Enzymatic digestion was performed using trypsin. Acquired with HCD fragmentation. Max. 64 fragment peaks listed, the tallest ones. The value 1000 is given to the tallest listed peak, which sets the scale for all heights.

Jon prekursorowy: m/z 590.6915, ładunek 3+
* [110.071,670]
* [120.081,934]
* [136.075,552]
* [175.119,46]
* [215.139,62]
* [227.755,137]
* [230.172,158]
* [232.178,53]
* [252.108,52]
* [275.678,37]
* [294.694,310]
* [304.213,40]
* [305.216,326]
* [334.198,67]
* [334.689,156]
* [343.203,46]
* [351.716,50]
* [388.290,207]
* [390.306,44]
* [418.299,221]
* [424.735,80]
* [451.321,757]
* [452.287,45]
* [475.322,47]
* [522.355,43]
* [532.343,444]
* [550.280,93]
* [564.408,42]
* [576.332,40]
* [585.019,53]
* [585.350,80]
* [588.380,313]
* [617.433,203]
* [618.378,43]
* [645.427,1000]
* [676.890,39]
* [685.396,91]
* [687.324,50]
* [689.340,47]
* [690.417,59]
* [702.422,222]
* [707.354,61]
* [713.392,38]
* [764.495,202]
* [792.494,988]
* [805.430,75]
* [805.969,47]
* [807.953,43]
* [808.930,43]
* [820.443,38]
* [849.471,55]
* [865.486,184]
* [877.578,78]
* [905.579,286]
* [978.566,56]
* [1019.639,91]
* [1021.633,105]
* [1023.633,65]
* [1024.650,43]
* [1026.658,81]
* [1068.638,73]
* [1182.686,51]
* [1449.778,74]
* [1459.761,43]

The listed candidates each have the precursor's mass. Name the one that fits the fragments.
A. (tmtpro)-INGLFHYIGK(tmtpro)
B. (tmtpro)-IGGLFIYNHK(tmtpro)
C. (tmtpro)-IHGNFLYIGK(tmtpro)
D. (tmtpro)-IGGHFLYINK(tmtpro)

B fits best. Matched b and y fragment ions: 4 for A, 16 for B, 3 for C and 5 for D.

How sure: 0.99
Fragment matches:
645.427  b4
792.494  b5
120.081  imm F
451.321  y1
110.071  imm H
136.075  imm Y
532.343  b3
305.216  whole tag
588.380  y2
294.694  y2²⁺
905.579  b6
702.422  y3
418.299  b1
617.433  a4
764.495  a5
865.486  y4
685.396  y3-NH3
424.735  y4-NH3²⁺
585.350  prec-NH3³⁺ 13C
1068.638  b7
978.566  y5
585.019  prec-NH3³⁺
252.108  int NH
1182.686  b8
351.716  y3²⁺
475.322  b2
343.203  y3-NH3²⁺
390.306  a1
676.890  y9²⁺